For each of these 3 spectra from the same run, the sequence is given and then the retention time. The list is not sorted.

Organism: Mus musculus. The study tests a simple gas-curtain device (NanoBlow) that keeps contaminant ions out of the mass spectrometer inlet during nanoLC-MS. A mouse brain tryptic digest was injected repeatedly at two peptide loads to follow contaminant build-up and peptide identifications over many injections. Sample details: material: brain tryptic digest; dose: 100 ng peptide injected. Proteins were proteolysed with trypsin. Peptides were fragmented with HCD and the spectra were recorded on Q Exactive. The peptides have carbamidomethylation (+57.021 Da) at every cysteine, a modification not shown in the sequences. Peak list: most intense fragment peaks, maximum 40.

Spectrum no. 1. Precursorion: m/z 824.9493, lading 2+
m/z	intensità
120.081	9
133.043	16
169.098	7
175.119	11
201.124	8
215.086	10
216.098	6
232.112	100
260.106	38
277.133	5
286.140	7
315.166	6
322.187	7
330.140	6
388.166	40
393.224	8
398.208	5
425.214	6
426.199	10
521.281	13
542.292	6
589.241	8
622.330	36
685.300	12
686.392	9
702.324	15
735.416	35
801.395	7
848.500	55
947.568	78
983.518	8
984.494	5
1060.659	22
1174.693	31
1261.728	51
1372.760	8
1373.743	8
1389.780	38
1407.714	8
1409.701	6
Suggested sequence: CVQSNIVLLTQAFR
Conf.: 99%
Ions assigned:
175.119: y1
322.187: y2
393.224: y3
521.281: y4
622.330: y5
735.416: y6
848.500: y7
947.568: y8
1060.659: y9
1174.693: y10
1261.728: y11
1389.780: y12
260.106: b2
388.166: b3
589.241: b5
702.324: b6
801.395: b7
1372.760: y12-NH3
686.392: y12-H2O++
685.300: b6-NH3
133.043: a1
232.112: a2
216.098: int. QS
315.166: int. VQS
330.140: int. QSN
120.081: imm(F)
Eluted at 87.0 min

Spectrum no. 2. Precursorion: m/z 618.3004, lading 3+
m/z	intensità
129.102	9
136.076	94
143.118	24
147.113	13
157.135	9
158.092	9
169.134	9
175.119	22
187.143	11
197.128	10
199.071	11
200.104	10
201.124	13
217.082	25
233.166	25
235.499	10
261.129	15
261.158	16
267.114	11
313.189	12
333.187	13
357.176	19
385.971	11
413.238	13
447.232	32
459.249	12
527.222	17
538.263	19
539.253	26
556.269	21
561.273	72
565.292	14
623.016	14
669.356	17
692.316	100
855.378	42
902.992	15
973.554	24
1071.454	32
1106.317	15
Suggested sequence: QALQDLLSEYMNNTGR
Conf.: 99%
Ions assigned:
175.119: y1
333.187: y3
447.232: y4
561.273: y5
692.316: y6
855.378: y7
1071.454: y9
200.104: b2
313.189: b3
556.269: b5
669.356: b6
158.092: y1-NH3
527.222: y9-H2O++
538.263: b5-H2O
539.253: b5-NH3
199.071: int. SE-H2O
201.124: int. LS
217.082: int. SE
357.176: int. LQD
136.076: imm(Y)
Eluted at 89.5 min

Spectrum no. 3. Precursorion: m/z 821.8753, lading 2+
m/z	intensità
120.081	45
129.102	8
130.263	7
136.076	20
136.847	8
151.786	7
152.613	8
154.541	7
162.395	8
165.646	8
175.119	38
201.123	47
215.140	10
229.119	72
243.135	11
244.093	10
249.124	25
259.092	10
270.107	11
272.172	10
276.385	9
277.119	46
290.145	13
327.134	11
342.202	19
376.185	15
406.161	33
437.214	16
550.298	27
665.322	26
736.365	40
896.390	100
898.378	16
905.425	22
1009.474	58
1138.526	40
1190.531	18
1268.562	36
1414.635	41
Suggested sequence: VEFEELCADLFDR
Conf.: 99%
Ions assigned:
175.119: y1
290.145: y2
437.214: y3
550.298: y4
665.322: y5
736.365: y6
896.390: y7
1009.474: y8
1138.526: y9
1414.635: y11
229.119: b2
376.185: b3
201.123: a2
215.140: int. EL-CO
243.135: int. EL
249.124: int. EF-CO
259.092: int. EE
277.119: int. EF
406.161: int. EFE
120.081: imm(F)
Eluted at 87.9 min